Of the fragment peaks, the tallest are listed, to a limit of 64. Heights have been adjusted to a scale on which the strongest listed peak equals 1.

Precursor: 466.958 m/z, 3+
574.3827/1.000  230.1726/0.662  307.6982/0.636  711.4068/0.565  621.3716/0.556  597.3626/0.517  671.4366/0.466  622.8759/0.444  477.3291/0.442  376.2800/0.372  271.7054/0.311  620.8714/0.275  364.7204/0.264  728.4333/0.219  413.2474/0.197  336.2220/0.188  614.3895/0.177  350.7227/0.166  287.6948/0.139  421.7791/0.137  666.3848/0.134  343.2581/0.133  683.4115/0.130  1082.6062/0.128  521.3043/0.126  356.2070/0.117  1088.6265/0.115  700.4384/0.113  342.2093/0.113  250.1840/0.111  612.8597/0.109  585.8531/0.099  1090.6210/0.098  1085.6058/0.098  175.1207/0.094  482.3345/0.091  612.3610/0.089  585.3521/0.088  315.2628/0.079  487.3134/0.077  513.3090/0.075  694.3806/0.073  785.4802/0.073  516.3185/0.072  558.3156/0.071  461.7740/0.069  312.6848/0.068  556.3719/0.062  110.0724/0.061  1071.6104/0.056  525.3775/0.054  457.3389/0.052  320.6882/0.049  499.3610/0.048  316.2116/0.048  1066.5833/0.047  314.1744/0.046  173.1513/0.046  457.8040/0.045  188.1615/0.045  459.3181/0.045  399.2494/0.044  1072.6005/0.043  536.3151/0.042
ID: (+229.16)-IRDNPPTK(+229.16)
Estimated confidence: almost certain, 99%
PTMs: a TMT 6/10/11-plex tag on the N-terminus and a TMT 6/10/11-plex tag on K8 | Chemical formula: C56[13C]8H109N15[15N]2O17 | Theoretical neutral mass: 1397.8396 Da | Matched intensity: 61% | Source protein: Glucose-1-phosphate adenylyltransferase, GlgD subunit (Dhaf_3197, B8G1G4) | Organism: Desulfitobacterium hafniense | Residues the ladder does not order: none
Ions assigned:
mz,ion
574.3827,y3
230.1726,whole tag
307.6982,b3++
711.4068,b4-NH3
597.3626,b3-NH3
671.4366,y4
477.3291,y2
376.2800,y1
364.7204,b4++
728.4333,b4
413.2474,b5++
336.2220,y4++
614.3895,b3
287.6948,y3++
343.2581,b1
356.2070,b4-NH3++
700.4384,a4
250.1840,b2++
482.3345,b2-NH3
315.2628,a1
785.4802,y5
461.7740,b6++
556.3719,y3-H2O
499.3610,b2
459.3181,y2-H2O

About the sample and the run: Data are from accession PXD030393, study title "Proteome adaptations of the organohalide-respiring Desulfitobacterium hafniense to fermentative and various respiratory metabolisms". Taxon: Desulfitobacterium hafniense DCB-2. Experimental condition: strain: DCB-2; material: cells; extract: OFF-Gel peptide fraction; fraction: 12. Digestion protease: trypsin. Instrument and fragmentation method: Orbitrap Fusion Lumos, HCD.